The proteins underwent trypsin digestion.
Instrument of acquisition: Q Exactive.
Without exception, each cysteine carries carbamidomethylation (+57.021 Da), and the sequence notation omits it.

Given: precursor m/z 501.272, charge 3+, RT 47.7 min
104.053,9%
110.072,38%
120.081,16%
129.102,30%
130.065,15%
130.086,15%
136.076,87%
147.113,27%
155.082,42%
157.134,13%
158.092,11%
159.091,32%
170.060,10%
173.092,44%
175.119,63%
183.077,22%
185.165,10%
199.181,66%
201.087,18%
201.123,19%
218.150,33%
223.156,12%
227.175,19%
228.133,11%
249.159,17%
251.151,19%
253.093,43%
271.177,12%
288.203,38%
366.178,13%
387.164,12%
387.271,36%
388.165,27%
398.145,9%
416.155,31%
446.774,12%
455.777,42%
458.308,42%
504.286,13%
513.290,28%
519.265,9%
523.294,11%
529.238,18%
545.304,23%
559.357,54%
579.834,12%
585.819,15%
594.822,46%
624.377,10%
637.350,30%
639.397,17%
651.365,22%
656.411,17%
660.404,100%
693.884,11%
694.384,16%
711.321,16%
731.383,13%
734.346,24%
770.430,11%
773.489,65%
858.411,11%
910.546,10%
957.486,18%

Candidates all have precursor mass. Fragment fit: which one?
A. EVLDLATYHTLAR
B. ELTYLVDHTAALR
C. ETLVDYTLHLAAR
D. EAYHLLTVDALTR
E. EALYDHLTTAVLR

Select E (EALYDHLTTAVLR).

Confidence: 99%
Fragment ions:
- 175.119: y1
- 288.203: y2
- 387.271: y3
- 458.308: y4
- 559.357: y5
- 660.404: y6
- 773.489: y7
- 910.546: y8
- 455.777: y8++
- 513.290: y9++
- 594.822: y10++
- 651.365: y11++
- 201.087: b2
- 158.092: y1-NH3
- 271.177: y2-NH3
- 446.774: y8-H2O++
- 504.286: y9-H2O++
- 585.819: y10-H2O++
- 183.077: b2-H2O
- 173.092: a2
- 223.156: internal HL-CO
- 251.151: internal HL
- 253.093: internal DH
- 366.178: internal DHL
- 416.155: internal YDH
- 529.238: internal LYDH
- 110.072: imm(H)
- 136.076: imm(Y)
Likely interfering peptide: RQLLQMWGAEIR (3+, m/z 500.94): y5 545.304, b5 639.397, y6 731.383, b6 770.430